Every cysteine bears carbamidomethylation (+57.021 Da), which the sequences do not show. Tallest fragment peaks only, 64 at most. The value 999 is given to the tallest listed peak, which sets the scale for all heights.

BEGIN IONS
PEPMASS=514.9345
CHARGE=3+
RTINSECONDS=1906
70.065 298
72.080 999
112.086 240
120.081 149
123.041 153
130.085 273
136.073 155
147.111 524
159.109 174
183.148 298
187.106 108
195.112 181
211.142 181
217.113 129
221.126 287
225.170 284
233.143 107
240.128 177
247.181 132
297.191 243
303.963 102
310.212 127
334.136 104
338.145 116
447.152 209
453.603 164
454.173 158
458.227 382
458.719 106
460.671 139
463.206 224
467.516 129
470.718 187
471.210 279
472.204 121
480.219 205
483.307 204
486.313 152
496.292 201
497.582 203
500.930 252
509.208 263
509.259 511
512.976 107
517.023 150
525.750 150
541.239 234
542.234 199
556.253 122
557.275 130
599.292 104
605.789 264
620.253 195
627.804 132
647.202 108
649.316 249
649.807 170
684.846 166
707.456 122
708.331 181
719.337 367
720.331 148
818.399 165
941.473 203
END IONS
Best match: [Carbamyl]-ERPDREDVAVSVK
Confidence: fair, 65%
Competing matches: none of these (speculative, 35%)
Labelled peaks:
70.07: imm P
72.08: imm V
112.09: imm R-NH3
130.09: y1-NH3
147.11: y1
471.21: b7++
509.26: precursor-NH3+++
541.24: b4
556.25: b9++
605.79: b10++
649.32: b11++

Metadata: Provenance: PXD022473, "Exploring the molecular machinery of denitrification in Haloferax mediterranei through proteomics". Species of origin: Haloferax mediterranei ATCC 33500. The study characterises the membrane proteome of the haloarchaeon Haloferax mediterranei grown anaerobically with nitrate (denitrifying conditions). Membranes were solubilised with Triton X-100 into micelles, which were enriched for denitrification enzymes by two anion-exchange chromatography steps, and the crude extract and eluates were analysed by LC-MS/MS. Recorded for this sample: strain: R-4 (ATCC 33500); material: membrane fraction (detergent micelles); genotype: wild type; treatment: anaerobic with 50 mM nitrate (denitrifying); time: 6 days anaerobic incubation; medium: 20% salt water with 0.5% yeast extract; extract: Triton X-100 solubilised membrane proteins; method: reversed-phase peptide LC, positive ESI QTOF, Auto MS/MS. Digestion enzyme: trypsin. MS2 fragmentation method: CID.